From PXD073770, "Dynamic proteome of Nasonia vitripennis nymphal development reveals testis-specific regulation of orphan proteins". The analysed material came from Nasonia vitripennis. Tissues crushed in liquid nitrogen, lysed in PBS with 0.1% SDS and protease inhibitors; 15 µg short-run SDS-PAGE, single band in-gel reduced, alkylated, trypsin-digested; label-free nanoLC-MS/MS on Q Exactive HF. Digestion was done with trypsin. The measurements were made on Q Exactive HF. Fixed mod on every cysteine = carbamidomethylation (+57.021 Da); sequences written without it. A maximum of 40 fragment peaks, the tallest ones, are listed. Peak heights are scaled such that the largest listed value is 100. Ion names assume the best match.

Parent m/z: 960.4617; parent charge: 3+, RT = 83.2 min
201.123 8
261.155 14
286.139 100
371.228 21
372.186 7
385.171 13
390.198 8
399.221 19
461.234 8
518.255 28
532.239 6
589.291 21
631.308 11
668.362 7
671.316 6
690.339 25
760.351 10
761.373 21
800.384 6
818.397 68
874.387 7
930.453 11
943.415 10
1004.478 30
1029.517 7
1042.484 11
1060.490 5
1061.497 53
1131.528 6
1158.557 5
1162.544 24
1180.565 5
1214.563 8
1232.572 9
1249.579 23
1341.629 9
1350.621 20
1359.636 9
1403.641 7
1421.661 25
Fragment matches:
y(2) 261.16
b(3) 286.14
a(4) 371.23
y(3)-H2O 372.19
int(PTAD) 385.17
y(3) 390.20
b(4) 399.22
y(4) 461.23
y(5) 518.26
int(PTADF) 532.24
y(6) 589.29
int(PTADFV) 631.31
b(7) 668.36
y(7) 690.34
y(8) 761.37
y(9)-H2O 800.38
y(9) 818.40
b(9) 930.45
y(10) 1004.48
b(10) 1029.52
y(11) 1061.50
b(11) 1158.56
y(12) 1162.54
y(13) 1249.58
b(13)-H2O 1341.63
y(14) 1350.62
b(13) 1359.64
y(15)-H2O 1403.64
y(15) 1421.66
Proposed peptide: AVDLPTADFVENSVATSTGWGATAGAENK
Chance of being right: 99%
Alternatives: n/a
Elemental formula: C124H191N33O46 | Calculated mass: 2878.3621 Da | Precursor mass error: +0.4 ppm | Share of listed intensity explained: 88% | Protein match: Peptidase S1 domain-containing protein (100114610, A0A7M7IQW6) | Residues: 140-168 | Taxon: Nasonia vitripennis | Neutral mass: 2878.363 Da | Order taken from the database: A1-D3, P5-A7, D8-F9, N12-S13, N28-K29